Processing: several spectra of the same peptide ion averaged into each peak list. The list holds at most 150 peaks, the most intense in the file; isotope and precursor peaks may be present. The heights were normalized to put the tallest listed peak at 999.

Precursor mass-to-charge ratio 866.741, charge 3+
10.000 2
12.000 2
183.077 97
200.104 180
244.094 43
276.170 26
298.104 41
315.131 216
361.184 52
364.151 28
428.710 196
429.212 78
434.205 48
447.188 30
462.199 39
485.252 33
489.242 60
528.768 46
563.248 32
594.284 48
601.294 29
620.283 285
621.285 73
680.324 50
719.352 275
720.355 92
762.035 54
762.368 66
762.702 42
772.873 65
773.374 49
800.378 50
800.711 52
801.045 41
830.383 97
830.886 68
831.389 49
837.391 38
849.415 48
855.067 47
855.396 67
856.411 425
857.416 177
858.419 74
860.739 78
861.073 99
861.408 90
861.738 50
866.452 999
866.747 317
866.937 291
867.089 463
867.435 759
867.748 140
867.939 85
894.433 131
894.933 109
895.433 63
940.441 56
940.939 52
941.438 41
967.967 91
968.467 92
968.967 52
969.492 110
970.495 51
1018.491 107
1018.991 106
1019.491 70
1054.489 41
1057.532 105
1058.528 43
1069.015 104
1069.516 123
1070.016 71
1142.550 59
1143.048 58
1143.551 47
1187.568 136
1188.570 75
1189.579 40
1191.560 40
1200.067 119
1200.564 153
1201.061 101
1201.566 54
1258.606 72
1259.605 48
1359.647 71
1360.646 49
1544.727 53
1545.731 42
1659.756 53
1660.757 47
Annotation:
361.18  y3 +GER
489.24  y4 +Q
620.28  y5 +M
719.35  y6 +V
856.41  y7 +H
428.71  y7++
969.49  y8 +I
485.25  y8++
528.77  y9++ +S
1187.57  y10 +M
594.28  y10++
1258.61  y11 +A
1359.65  y12 +T
1544.73  y14 +GQ
772.87  y14++
1659.76  y15 +D
830.38  y15++
894.43  y16++ +K
967.97  y17++ +F
1018.49  y18++ +T
1069.02  y19++ +T
1142.55  y20++ +F
762.04  y20+++
1200.07  y21++ +D
800.38  y21+++
200.10  b2 +AQ
315.13  b3 +D
462.20  b4 +F
563.25  b5 +T
1054.49  b9
940.44  b17++
183.08  b2-NH3
298.10  b3-NH3
434.21  a4
860.74  p-H2O+++
866.75  p+++
244.09  int QD
276.17  int FK
364.15  int DFT
429.21  int KDGQ
621.29  y5 iso1
720.36  y6 iso1
762.37  y20+++ iso1
762.70  y20+++ iso2
773.37  y14++ iso1
800.71  y21+++ iso1
801.05  y21+++ iso2
830.89  y15++ iso1
831.39  y15++ iso2
857.42  y7 iso1
858.42  y7 iso2
861.07  p-H2O+++ iso1
861.41  p-H2O+++ iso2
861.74  p-H2O+++ iso3
867.09  p+++ iso1
867.44  p+++ iso2
894.93  y16++ iso1
895.43  y16++ iso2
940.94  b17++ iso1
941.44  b17++ iso2
968.47  y17++ iso1
968.97  y17++ iso2
970.50  y8 iso1
1018.99  y18++ iso1
1019.49  y18++ iso2
1069.52  y19++ iso1
1070.02  y19++ iso2
1143.05  y20++ iso1
1143.55  y20++ iso2
1188.57  y10 iso1
1189.58  y10 iso2
1200.56  y21++ iso1
1201.06  y21++ iso2
1201.57  y21++ iso3
1259.61  y11 iso1
1360.65  y12 iso1
1545.73  y14 iso1
1660.76  y15 iso1
Leading candidate: AQDFTTFKDGQTAMSIHVMQGER
Match probability: 0.99
Modified residues: none
Molecular formula: C110H172N32O37S2

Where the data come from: The sample originates from Escherichia coli. Precursor fragmentation: HCD.